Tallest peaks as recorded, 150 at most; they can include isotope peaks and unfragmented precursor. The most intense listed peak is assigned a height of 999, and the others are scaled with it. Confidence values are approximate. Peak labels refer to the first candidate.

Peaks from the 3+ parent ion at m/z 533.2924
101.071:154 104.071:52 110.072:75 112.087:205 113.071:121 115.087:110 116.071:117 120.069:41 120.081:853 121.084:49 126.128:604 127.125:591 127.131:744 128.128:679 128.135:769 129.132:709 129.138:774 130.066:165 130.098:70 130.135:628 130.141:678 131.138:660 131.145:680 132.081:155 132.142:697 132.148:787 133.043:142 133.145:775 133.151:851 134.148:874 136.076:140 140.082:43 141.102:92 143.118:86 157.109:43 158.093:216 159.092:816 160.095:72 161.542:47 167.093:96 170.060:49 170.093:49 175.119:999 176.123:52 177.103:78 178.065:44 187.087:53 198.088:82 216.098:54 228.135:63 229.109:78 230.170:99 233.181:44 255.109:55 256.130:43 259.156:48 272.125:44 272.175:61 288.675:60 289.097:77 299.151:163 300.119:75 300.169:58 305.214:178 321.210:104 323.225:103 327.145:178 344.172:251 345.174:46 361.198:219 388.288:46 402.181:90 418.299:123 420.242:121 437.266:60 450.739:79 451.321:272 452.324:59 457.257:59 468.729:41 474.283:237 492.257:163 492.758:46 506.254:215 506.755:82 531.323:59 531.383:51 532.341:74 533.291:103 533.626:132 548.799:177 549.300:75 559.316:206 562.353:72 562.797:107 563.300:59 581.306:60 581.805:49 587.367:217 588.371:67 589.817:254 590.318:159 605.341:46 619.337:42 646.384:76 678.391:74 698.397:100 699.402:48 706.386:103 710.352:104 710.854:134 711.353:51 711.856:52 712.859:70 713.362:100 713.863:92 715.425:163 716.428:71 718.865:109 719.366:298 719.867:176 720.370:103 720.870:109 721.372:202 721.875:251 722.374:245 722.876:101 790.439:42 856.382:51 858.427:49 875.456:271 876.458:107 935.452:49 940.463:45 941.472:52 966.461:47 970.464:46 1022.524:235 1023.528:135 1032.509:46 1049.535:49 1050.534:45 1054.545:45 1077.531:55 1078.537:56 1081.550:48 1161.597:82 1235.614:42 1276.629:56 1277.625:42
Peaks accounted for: 175.119 = y1 +R; 361.198 = y2 +W; 474.283 = y3 +L; 587.367 = y4 +L; 715.425 = y5 +Q; 875.456 = y6 +C(cam); 1022.524 = y7 +F; 589.817 = y8^2 +R; 420.242 = b1 +(tmtpro)-D; 288.675 = b2^2 +R; 506.254 = b5^2 +FC(cam)Q; 562.797 = b6^2 +L; 619.337 = b7^2 +L; 157.109 = y1-18; 158.093 = y1-17; 344.172 = y2-17; 457.257 = y3-17; 698.397 = y5-17; 858.427 = y6-17; 1161.597 = y8-17; 581.306 = y8-17^2; 559.316 = b2-17; 706.386 = b3-17; 533.291 = precursor^3; 272.175 = internal LW-28; 289.097 = internal C(cam)Q; 300.169 = internal LW; 402.181 = internal C(cam)QL; 101.071 = immonium Q; 112.087 = immonium R-17; 120.081 = immonium F; 133.043 = immonium C(cam); 159.092 = immonium W; 305.214 = cleaved tag; 126.128 = reporter ion; 127.125 = reporter ion; 127.131 = reporter ion; 128.128 = reporter ion; 128.135 = reporter ion; 129.132 = reporter ion; 129.138 = reporter ion; 130.135 = reporter ion; 130.141 = reporter ion; 131.138 = reporter ion; 131.145 = reporter ion; 132.142 = reporter ion; 132.148 = reporter ion; 133.145 = reporter ion; 133.151 = reporter ion; 134.148 = reporter ion; 121.084 = immonium F isotope; 160.095 = immonium W isotope; 176.123 = y1 isotope; 345.174 = y2-17 isotope; 506.755 = b5^2 isotope; 533.626 = precursor^3 isotope; 563.300 = b6^2 isotope; 581.805 = y8-17^2 isotope; 588.371 = y4 isotope; 590.318 = y8^2 isotope; 699.402 = y5-17 isotope; 716.428 = y5 isotope; 876.458 = y6 isotope; 1023.528 = y7 isotope
Sequences that fit:
  (tmtpro)-DRFC(cam)QLLWR - very strong
Chemical formula: C66[13C]7H113N19[15N]2O17S; Theoretical neutral mass: 1596.8520 Da; Precursor mass error: +2.1 ppm; Bond coverage: 8 of 8; From protein: Eukaryotic translation initiation factor 3 subunit B (EIF3B, P55884); Location: 697-705; Taxon: Homo sapiens; Measured neutral mass: 1596.855 Da; Order not shown by the fragments: none

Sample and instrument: The sample was prepared from Homo sapiens. Recorded for this sample: strain: HEK293; material: cells; fraction: 18. The proteins had been digested by trypsin. How were the spectra acquired? On Q Exactive, using HCD.